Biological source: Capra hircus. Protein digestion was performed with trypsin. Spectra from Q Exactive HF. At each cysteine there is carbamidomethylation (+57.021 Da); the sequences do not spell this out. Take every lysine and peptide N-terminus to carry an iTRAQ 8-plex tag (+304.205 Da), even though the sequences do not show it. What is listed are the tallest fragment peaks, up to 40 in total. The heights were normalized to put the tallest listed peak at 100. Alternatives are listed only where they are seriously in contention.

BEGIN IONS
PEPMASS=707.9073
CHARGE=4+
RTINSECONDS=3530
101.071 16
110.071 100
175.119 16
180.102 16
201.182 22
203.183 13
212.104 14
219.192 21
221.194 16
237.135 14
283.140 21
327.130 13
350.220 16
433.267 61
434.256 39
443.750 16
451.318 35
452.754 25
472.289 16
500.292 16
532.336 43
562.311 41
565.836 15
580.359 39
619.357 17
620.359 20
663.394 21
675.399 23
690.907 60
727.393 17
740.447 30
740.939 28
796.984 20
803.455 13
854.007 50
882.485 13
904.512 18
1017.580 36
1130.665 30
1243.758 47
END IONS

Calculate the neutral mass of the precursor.
2827.600 Da. Working: subtract the proton mass 1.00728 from the m/z, then multiply by 4.

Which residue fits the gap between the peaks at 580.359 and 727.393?
The gap equals 147.034 and corresponds to methionine (M) with oxidation, which has a residue mass of 147.035.

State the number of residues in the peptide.
Its length is 19 residues.

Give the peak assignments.
101.071 imm(Q), 110.071 imm(H), 212.104 internal NP, 237.135 internal HV, 283.140 internal NPA, 350.220 internal LHV, 434.256 b1, 451.318 y1, 562.311 b2, 580.359 y2, 663.394 y3-CH4SO, 675.399 b3, 690.907 b9^2, 727.393 y3, 740.447 b10^2, 796.984 b11^2, 803.455 b4, 854.007 b12^2, 904.512 b5, 1017.580 b6, 1130.665 b7, 1243.758 b8

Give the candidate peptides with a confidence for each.
EQLQTLILHVLNPANLM(ox)EK
Estimated probability: 99%

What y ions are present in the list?
y1, y2 and y3.